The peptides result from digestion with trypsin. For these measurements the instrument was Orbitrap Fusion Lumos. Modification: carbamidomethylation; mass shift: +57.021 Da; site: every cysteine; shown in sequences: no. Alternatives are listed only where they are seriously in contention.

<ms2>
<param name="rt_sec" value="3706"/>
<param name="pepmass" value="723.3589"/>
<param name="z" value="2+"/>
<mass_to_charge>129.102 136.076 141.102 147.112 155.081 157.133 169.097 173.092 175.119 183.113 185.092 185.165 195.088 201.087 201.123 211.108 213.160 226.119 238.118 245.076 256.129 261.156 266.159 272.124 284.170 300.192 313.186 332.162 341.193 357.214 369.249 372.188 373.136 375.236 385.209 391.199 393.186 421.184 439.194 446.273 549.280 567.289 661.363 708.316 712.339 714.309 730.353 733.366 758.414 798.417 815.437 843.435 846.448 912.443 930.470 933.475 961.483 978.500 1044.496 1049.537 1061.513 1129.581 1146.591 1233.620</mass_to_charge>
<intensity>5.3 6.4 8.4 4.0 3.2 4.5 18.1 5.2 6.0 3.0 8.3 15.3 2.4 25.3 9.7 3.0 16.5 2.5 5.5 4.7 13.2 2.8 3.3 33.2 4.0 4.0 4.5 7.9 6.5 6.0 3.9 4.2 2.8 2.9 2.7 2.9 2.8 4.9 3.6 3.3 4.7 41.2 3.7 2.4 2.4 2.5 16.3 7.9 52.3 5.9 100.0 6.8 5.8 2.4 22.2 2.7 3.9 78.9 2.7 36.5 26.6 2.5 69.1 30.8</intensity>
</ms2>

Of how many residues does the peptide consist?
The peptide is 13 residues long.

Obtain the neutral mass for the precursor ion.
1444.703 Da, which is the difference m/z − 1.00728 multiplied by 2.

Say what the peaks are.
147.112 = y1+, 284.170 = y2+, 341.193 = y3+, 567.289 = y5+, 730.353 = y6+, 843.435 = y7+, 930.470 = y8+, 1061.513 = y9+, 201.087 = b2+, 272.124 = b3+, 385.209 = b4+, 129.102 = y1-H2O+, 266.159 = y2-H2O+, 549.280 = y5-H2O+, 712.339 = y6-H2O+, 173.092 = a2+, 357.214 = a4+, 332.162 = internal IMS, 421.184 = internal PEGH, 136.076 = imm Y

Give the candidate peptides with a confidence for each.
{"AEAIMSIYPEGHK": 0.99}

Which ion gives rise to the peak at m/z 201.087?
That peak, m/z 201.087, is b2+: the first 2 residues (AE), charge 1+.

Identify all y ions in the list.
y1, y2, y3, y5, y6, y7, y8 and y9.

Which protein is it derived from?
NADH dehydrogenase [ubiquinone] flavoprotein 2, mitochondrial (g.16260, A0A1B6FPB4, Cuerna arida), residues 55 to 67.

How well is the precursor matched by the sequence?
+0.8 ppm, based on a calculated m/z of 723.3583.